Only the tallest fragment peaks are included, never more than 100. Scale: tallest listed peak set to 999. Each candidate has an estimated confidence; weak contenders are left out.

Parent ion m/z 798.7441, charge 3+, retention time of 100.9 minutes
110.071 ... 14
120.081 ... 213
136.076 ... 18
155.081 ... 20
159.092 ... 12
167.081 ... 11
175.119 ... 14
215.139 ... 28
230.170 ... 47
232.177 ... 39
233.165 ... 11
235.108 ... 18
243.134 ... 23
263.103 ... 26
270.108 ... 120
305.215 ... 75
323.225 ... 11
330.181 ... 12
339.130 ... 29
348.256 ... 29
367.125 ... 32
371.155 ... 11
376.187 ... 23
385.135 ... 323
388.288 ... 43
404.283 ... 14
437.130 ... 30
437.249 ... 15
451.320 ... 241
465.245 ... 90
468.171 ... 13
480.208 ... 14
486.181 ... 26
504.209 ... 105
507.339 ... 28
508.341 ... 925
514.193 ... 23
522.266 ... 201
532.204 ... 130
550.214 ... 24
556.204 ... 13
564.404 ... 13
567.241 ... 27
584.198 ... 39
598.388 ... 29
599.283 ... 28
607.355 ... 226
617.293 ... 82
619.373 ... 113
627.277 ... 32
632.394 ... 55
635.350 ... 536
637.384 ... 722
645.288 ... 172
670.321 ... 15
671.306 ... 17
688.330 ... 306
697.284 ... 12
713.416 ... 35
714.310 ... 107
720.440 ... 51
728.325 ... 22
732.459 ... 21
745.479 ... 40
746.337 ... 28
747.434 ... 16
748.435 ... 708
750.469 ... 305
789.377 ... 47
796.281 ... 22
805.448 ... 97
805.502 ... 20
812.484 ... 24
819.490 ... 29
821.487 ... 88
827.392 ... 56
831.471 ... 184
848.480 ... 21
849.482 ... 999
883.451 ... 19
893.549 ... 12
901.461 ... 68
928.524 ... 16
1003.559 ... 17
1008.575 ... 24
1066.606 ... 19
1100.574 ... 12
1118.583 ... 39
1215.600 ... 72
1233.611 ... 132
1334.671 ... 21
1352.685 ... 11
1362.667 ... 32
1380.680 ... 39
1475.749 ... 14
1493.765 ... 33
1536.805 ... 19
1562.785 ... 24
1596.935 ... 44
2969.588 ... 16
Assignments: 451.320 [y1] | 508.341 [y2] | 637.384 [y3] | 750.469 [y4] | 901.461 [y5] | 465.245 [b1] | 522.266 [b2] | 635.350 [b3] | 748.435 [b4] | 849.482 [b5] | 1003.559 [b7] | 1118.583 [b8] | 1233.611 [b9] | 1380.680 [b10] | 1493.765 [b11] | 619.373 [y3-H2O] | 732.459 [y4-H2O] | 883.451 [y5-H2O] | 831.471 [b5-H2O] | 928.524 [b6-H2O] | 1100.574 [b8-H2O] | 1215.600 [b9-H2O] | 1362.667 [b10-H2O] | 1475.749 [b11-H2O] | 437.249 [a1] | 607.355 [a3] | 720.440 [a4] | 821.487 [a5] | 1352.685 [a10] | 155.081 [internal-PG] | 215.139 [internal-LT] | 235.108 [internal-DF-CO] | 243.134 [internal-LE] | 263.103 [internal-DF] | 270.108 [internal-PGD] | 371.155 [internal-TPGD] | 376.187 [internal-DFL] | 385.135 [internal-PGDD] | 532.204 [internal-PGDDF] | 645.288 [internal-PGDDFL] | 120.081 [Imm-F] | 305.215 [intact tag]
Candidate sequences:
1. [TMTpro]-C[Carbamidomethyl]GILTPGDDFLC[Trioxidation]LEGK[TMTpro] 0.90
Formula: C91[13C]14H170N20[15N]4O34S2
Cleavages seen: 14 of 15
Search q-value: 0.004
Stretches of unproven order: P6-G7

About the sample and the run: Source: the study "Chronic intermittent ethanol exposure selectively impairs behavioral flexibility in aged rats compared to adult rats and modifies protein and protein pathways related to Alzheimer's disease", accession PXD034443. Species of origin: Rattus norvegicus. The sample: material: hippocampus; time: aged (70 weeks old at start); tmt mix: ethanol gavage and water gavage rats; fraction: 23. Digestion enzyme: trypsin. What were the spectra measured on? Q Exactive HF.